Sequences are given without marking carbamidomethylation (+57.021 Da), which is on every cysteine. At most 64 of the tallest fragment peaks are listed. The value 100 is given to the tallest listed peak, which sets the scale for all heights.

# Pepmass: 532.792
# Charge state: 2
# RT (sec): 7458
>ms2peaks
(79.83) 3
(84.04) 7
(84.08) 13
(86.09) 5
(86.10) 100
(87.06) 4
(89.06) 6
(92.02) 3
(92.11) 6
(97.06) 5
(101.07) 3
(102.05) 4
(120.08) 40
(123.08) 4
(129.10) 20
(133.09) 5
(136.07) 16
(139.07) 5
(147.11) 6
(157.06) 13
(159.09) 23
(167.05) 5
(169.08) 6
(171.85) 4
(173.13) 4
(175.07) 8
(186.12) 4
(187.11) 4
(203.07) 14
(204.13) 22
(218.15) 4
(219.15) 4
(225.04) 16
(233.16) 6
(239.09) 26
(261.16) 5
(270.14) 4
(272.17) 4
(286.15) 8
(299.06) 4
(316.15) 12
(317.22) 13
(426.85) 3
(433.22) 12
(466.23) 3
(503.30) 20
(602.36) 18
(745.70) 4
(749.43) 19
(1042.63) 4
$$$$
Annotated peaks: immonium K-NH3 84.08, immonium L/I 86.10, immonium F 120.08, y1-H2O 129.10, y1 147.11, immonium W 159.09, a2 175.07, y2-H2O 186.12, y2-NH3 187.11, b2 203.07, y2 204.13, int. LF-CO 233.16, int. LF 261.16, int. VW 286.15, b3 316.15, y3 317.22, int. FVW 433.22, y4 503.30, y5 602.36, y6 749.43
Potential peptides:
- SDLFVWIGK [99%]
PTMs: none
Molecular formula: C52H77N11O13
Share of listed intensity explained: 66%
Bond coverage: 7 of 8
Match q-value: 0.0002
Source protein: Protein flightless-1 homolog,Protein flightless-1 (MEDL_56595, A0A8S3ULR6)
Residues: 1435-1443
Precursor neutral mass: 1063.569 Da
Order not fixed by the main ion series: S1-D2

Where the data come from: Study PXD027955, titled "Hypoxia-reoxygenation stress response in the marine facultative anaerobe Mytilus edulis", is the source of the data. Organism: Mytilus edulis. The sample: material: digestive gland mitochondria; extract: phosphoprotein enrichment; treatment: normoxic control. The enzyme used for digestion was trypsin. Acquired on Q Exactive.